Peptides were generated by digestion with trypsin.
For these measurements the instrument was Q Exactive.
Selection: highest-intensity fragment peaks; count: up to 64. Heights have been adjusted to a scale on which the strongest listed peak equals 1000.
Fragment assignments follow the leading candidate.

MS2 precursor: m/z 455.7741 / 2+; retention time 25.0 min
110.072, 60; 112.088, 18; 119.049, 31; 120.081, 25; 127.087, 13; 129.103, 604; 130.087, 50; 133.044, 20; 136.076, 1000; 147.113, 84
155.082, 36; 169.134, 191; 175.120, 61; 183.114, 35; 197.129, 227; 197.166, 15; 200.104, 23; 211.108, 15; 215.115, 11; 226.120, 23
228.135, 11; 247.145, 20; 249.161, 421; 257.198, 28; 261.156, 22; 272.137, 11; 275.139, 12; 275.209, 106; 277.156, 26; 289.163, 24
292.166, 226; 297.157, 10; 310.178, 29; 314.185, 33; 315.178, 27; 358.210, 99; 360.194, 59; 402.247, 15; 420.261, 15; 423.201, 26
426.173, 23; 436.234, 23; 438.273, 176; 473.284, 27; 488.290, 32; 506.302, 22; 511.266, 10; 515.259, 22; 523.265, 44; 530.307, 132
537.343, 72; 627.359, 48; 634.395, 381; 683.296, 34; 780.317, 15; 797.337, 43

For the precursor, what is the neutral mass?
The neutral mass is 909.534 Da, from (m/z − 1.00728) × 2.

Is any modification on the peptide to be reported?
Nope.

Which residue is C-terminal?
K, lysine.

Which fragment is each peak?
129.10 (y1-H2O); 130.09 (y1-NH3); 136.08 (immonium Y); 147.11 (y1); 169.13 (int. PV-CO); 197.13 (int. PV); 249.16 (a2); 257.20 (y2-H2O); 275.21 (y2); 277.16 (b2); 292.17 (int. YK); 360.19 (int. PVY); 420.26 (y3-H2O); 438.27 (y3); 488.29 (int. PVYK); 537.34 (y4); 634.40 (y5)

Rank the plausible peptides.
* YLPVYKK (0.98)
Probably co-isolated: LNC(cam)SFNR [z=2] - 175.12 (y1); 228.14 (b2); 289.16 (y2); 436.23 (y3); 523.27 (y4); 683.30 (y5); 797.34 (y6)